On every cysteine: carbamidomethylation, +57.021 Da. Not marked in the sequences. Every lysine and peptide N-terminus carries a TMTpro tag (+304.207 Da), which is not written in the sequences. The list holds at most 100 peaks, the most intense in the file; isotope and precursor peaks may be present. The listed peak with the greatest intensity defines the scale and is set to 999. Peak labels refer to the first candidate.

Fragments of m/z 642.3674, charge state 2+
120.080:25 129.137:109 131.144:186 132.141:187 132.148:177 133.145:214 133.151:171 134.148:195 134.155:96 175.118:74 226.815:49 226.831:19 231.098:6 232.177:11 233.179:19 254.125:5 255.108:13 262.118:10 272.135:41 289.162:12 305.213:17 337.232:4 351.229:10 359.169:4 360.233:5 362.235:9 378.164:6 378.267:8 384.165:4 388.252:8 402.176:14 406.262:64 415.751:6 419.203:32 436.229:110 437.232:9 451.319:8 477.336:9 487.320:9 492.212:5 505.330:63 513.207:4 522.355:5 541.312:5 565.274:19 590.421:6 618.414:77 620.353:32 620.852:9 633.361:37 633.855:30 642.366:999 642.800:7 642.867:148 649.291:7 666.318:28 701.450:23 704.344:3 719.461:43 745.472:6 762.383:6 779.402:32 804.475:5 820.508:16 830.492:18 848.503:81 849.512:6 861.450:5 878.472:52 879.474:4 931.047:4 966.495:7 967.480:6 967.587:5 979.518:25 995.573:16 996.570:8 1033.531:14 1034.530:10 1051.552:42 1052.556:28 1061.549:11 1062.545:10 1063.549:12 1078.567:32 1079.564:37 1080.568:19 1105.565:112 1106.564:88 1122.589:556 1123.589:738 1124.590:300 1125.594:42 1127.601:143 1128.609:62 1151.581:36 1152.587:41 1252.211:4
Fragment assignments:
parent 2+	642.366
tag reporter	133.145
tag reporter	134.148
tag reporter	132.141
tag reporter	131.144
tag reporter	132.148
tag reporter	133.151
parent 2+ M+1	642.867
y3	436.229
tag reporter	129.137
tag reporter	134.155
b5	848.503
b3	618.414
y1	175.118
b1	406.262
b2	505.330
y7	878.472
b4	719.461
y2-NH3	272.135
parent-H2O 2+	633.361
y6	779.402
y3-NH3	419.203
parent-NH3 2+	633.855
y5	666.318
immonium F	120.080
b4-H2O	701.450
y4	565.274
b5-H2O	830.492
whole tag	305.213
b6	995.573
a5	820.508
y2	289.162
y3 M+1	437.232
a2	477.336
b2-H2O	487.320
b6 M+1	996.570
a1	378.267
y5-NH3	649.291
int(TEF)	378.164
a3	590.421
b5 M+1	849.512
y6-NH3	762.383
int(TEFN)	492.212
y7-NH3	861.450
y7 M+1	879.474
Candidate sequences: {"TVLTEFNR": "near certain, 99%"}
Chemical formula: C51[13C]7H95N13[15N]2O17
Theoretical neutral mass: 1282.7206 Da
Explained intensity: 57%
Cleavages seen: 7 of 7
Neutral mass: 1282.720 Da
Stretches of unproven order: none

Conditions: Proteins were subjected to digestion with trypsin. MS instrument: Orbitrap Fusion Lumos.